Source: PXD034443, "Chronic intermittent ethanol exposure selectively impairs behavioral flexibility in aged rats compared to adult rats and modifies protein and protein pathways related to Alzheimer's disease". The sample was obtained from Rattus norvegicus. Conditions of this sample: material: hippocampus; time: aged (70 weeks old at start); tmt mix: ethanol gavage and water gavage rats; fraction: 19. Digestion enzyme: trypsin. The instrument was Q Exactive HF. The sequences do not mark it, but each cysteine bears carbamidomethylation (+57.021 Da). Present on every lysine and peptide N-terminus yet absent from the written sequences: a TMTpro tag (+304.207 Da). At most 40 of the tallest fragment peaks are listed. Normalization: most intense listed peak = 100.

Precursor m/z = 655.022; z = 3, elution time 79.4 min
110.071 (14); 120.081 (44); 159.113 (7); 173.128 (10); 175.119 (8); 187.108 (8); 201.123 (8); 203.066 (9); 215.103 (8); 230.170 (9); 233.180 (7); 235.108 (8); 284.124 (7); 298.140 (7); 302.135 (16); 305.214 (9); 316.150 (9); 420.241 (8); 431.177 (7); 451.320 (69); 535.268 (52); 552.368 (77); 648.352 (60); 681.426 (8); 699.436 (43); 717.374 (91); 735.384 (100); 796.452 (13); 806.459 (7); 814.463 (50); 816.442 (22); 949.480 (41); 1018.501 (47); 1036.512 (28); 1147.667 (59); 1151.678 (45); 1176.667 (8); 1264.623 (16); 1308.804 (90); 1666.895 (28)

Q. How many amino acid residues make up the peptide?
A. Peptide length = 12 residues.

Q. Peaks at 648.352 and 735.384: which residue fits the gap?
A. With a residue mass of 87.032, serine (S) matches the gap of 87.032.

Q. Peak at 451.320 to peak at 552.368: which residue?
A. The gap is 101.048, which matches threonine (T), residue mass 101.048.

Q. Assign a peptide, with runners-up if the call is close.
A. DDISVDSLDFTK (99%)

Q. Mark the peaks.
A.
- b4+, 735.384
- b4-H2O+, 717.374
- y2+, 552.368
- y1+, 451.320
- b3+, 648.352
- b2+, 535.268
- y4+, 814.463
- b7-H2O+, 1018.501
- Imm-F, 120.081
- y3+, 699.436
- b6+, 949.480
- b7+, 1036.512
- b5-H2O+, 816.442
- b9+, 1264.623
- internal SVD, 302.135
- y4-H2O+, 796.452
- internal IS-CO, 173.128
- internal DS, 203.066
- internal DIS, 316.150
- whole tag, 305.214
- internal SV, 187.108
- b1+, 420.241
- y3-H2O+, 681.426
- internal VD, 215.103
- internal IS, 201.123
- internal SV-CO, 159.113
- internal DIS-H2O, 298.140
- internal DSLD, 431.177
- internal SVD-H2O, 284.124

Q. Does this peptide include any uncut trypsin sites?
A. There are none.

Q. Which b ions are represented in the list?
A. b1, b2, b3, b4, b6, b7 and b9.

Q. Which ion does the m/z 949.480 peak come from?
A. The signal at m/z 949.480 is annotated b6+: the first 6 residues (DDISVD), charge 1+.

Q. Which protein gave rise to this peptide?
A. Serine/threonine-protein phosphatase 2A 55 kDa regulatory subunit B gamma isoform (Ppp2r2c, P97888), residues 402 to 413.